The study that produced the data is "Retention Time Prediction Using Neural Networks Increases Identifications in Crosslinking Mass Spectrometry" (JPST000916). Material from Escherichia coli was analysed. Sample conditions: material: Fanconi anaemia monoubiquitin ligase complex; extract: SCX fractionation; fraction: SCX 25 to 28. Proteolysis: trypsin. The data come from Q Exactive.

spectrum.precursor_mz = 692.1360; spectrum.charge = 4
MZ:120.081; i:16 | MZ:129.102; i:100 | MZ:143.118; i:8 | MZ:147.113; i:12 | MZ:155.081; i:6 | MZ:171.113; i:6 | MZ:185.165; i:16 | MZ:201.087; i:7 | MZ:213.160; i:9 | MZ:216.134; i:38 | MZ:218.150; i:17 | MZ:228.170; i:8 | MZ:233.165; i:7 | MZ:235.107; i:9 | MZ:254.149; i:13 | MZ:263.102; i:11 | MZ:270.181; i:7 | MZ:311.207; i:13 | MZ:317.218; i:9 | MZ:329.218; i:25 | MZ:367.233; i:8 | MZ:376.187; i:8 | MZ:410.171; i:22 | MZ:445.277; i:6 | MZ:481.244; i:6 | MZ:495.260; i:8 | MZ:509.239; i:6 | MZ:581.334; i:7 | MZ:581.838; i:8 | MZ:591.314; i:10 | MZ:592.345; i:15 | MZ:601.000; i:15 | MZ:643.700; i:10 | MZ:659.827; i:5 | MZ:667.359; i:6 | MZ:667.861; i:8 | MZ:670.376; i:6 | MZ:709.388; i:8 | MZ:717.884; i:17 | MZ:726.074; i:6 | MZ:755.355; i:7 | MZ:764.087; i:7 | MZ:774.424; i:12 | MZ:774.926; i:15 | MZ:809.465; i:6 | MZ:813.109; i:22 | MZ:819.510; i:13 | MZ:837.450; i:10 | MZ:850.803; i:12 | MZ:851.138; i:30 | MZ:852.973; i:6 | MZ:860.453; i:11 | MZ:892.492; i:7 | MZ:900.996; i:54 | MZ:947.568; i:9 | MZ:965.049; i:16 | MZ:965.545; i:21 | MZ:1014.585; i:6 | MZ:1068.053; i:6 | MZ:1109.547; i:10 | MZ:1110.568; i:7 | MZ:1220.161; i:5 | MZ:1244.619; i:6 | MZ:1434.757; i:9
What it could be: {"SKIFDFVKPGVITGDDVQKVFQVAK": "99%"}
Elemental formula: C129H205N31O36; Monoisotopic mass: 2764.5164 Da; Error: -0.5 ppm; Share of listed intensity explained: 87%; Bonds covered: 20 of 24; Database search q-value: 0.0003; Neutral mass: 2764.515 Da; Order taken from the database: P9-V11, G14-D15, K19-V20
Interpreted peaks: imm F 120.081, y1-H2O 129.102, int VA-CO 143.118, y1 147.113, int PG 155.081, int VA 171.113, int VI-CO 185.165, int VI 213.160, b2 216.134, y2 218.150, int VK 228.170, int FD-CO 235.107, int PGV 254.149, int FD 263.102, int GVI 270.181, b3-H2O 311.207, y3 317.218, b3 329.218, int PGVI 367.233, int IFD 376.187, int FDF 410.171, y4 445.277, int FDFV 509.239, y10²⁺ 581.334, y10²⁺ M+1 581.838, b5 591.314, y5 592.345, y17³⁺ 601.000, y18³⁺ 643.700, y12²⁺ 667.359, y12²⁺ M+1 667.861, y24⁴⁺ 670.376, y13²⁺ 717.884, y21³⁺ 764.087, y14²⁺ 774.424, y14²⁺ M+1 774.926, y22³⁺ 813.109, y7 819.510, b7 837.450, y23³⁺ 850.803, y23³⁺ M+1 851.138, b16²⁺ 860.453, y17²⁺ 900.996, y8 947.568, y18²⁺ 965.049, b8 965.545, y19²⁺ 1014.585, y13 1434.757